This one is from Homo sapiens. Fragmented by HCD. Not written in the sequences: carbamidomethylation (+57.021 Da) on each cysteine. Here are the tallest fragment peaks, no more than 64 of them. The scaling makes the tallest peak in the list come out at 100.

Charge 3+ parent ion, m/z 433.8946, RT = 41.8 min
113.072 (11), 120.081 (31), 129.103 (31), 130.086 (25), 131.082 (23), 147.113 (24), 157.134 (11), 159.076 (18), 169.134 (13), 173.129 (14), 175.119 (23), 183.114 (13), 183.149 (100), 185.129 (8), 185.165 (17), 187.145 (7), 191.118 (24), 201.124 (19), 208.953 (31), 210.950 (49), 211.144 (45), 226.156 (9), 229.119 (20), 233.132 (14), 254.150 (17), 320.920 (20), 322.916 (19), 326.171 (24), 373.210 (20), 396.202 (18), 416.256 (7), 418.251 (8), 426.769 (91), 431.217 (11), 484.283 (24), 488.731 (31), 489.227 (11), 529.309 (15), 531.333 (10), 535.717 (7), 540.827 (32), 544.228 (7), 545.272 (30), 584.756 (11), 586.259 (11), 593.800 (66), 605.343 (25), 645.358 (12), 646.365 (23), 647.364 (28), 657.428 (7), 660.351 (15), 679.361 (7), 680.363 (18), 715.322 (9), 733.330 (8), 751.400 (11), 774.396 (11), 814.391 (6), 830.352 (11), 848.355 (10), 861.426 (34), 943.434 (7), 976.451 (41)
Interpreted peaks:
147.113  y1+ +K
373.210  y3+ +PE
529.309  y4+ +R
660.351  y5+ +M
774.396  y6+ +N
861.426  y7+ +S
431.217  y7++
976.451  y8+ +D
488.731  y8++
545.272  y9++ +L
593.800  y10++ +P
396.202  y10+++
211.144  b2+ +IP
129.103  y1-H2O+
130.086  y1-NH3+
183.149  a2+
326.171  PLD internal
489.227  SNMR internal
Hits:
1. IPLDSNMRPEK	near certain, 99%
PTMs: none; Molecular formula: C55H94N16O18S; Mass error: -2.5 ppm; From protein: Organic anion transporter 7 (SLC22A9, Q8IVM8); Protein's organism: Homo sapiens; Neutral mass: 1298.662 Da; Order not fixed by the main ion series: P9-E10